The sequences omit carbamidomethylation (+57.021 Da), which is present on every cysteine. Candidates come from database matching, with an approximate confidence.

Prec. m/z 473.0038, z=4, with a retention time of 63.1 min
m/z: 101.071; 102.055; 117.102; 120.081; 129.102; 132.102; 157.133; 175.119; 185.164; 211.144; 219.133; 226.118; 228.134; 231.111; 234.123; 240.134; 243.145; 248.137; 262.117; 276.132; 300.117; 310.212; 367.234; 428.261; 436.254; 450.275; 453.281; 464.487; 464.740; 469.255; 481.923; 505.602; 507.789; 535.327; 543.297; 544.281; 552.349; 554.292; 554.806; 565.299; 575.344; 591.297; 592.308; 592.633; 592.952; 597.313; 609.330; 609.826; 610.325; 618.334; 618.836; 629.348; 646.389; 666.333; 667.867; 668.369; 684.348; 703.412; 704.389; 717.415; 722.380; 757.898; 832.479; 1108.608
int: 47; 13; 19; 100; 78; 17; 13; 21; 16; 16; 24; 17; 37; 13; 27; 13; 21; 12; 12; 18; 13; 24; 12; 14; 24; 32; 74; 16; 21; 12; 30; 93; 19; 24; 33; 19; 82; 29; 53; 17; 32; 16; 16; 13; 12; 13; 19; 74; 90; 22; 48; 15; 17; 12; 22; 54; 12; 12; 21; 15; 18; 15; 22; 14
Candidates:
- NFLAGEKDN(+0.98)VVRQIER | highly likely, 95%
PTMs: deamidation on N9 | Calculated monoisotopic mass: 1887.9803 Da | Matched intensity: 28% | Bonds covered: 8 of 15 | Order not shown by the fragments: N1-F2, G5-E6, V10-E15
Matched peaks:
- imm. Q, 101.071
- imm. E, 102.055
- imm. F, 120.081
- y1, 175.119
- a2, 234.123
- b2, 262.117
- y7++, 450.275
- y12+++, 481.923
- y13+++, 505.602
- y8++, 507.789
- y14+++, 543.297
- y9++, 565.299
- y10++, 629.348
- y12++, 722.380
- y13++, 757.898

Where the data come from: The sample: material: tempeh; extract: SDS lysate, S-Trap tryptic peptides. The enzyme used for digestion was trypsin. The measurements used Orbitrap Exploris 480 as the mass spectrometer and HCD for fragmentation.